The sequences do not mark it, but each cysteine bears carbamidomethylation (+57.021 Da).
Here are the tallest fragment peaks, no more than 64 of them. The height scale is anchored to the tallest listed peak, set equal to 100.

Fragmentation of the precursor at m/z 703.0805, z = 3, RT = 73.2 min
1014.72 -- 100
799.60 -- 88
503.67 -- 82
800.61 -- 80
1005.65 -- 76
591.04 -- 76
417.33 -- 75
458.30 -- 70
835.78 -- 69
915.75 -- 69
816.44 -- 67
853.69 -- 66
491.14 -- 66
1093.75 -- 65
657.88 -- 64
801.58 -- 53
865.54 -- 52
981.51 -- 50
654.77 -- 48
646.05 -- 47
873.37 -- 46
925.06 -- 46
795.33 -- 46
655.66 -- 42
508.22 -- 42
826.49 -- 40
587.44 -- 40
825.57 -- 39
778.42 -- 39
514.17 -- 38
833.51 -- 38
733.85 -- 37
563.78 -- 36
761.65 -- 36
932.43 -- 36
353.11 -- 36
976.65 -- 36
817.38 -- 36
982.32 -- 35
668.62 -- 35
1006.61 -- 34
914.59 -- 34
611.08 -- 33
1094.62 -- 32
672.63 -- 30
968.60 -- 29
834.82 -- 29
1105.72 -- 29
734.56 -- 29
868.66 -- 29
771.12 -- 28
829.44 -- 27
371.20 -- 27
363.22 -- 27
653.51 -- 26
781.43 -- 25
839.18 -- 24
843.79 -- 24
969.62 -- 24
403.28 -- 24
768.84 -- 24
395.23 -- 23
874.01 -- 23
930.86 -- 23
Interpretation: RTHLPEVFLSKVLEPTLK
Probability: 0.99
Calculated monoisotopic mass: 2106.2201 Da; Mass error: -0.2 ppm; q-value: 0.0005; Protein's organism: Homo sapiens; Order taken from the database: R1-H3, L4-E6, F8-L9, V12-L13, T16-K18
Fragment ions:
1014.72  y_9
799.60  y_7
591.04  b_10++
417.33  b_7++
458.30  y_4
1093.75  b_9
654.77  b_17+++ or b_11++
587.44  y_5
825.57  b_14++
833.51  b_7
1094.62  b_9 isotope
734.56  b_6
395.23  b_3
874.01  b_15++

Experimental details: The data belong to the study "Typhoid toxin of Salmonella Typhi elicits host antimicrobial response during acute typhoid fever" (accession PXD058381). The sample derives from Homo sapiens. Sample details: material: blood plasma, immunodepleted of 14 abundant proteins. Digest: trypsin. How were the spectra acquired? On LTQ Orbitrap Elite, using CID. Fragment tolerance: 0.5 m/z.